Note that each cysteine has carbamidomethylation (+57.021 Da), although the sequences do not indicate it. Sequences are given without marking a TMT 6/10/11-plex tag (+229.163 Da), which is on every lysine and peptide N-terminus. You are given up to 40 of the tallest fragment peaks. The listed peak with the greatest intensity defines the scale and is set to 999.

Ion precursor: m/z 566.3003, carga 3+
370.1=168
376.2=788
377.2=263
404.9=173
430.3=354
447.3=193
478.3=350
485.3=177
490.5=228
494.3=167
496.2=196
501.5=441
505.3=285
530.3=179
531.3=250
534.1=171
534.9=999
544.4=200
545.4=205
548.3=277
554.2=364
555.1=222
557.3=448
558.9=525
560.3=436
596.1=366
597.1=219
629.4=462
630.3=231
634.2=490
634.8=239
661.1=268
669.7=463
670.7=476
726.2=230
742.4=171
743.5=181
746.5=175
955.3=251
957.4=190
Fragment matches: 430.3 [y4] | 501.5 [y5 +A] | 629.4 [y6 +Q] | 742.4 [y7 +L] | 955.3 [b6] | 534.9 [b7^2 +L] | 634.2 [b9^2 +QA] | 669.7 [b10^2 +A] | 478.3 [a2 or b6^2] | 661.1 [y12^2 or b10-H2O^2] | 560.3 [precursor-H2O^3] | 630.3 [y6+i]
Best hit: M(+15.99)EYSAQLQAALAR - almost certain
Precursor mass error: -1.5 ppm
Backbone bonds with an ion: 5 of 12
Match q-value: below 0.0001
Measured neutral mass: 1695.879 Da

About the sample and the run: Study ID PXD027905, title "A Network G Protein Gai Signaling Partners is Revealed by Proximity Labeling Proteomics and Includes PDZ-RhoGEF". Taxon: Homo sapiens. The digestion used trypsin. Peptides were fragmented with CID and the spectra were recorded on Orbitrap Fusion. The fragment scans are low resolution (about ±0.5 m/z).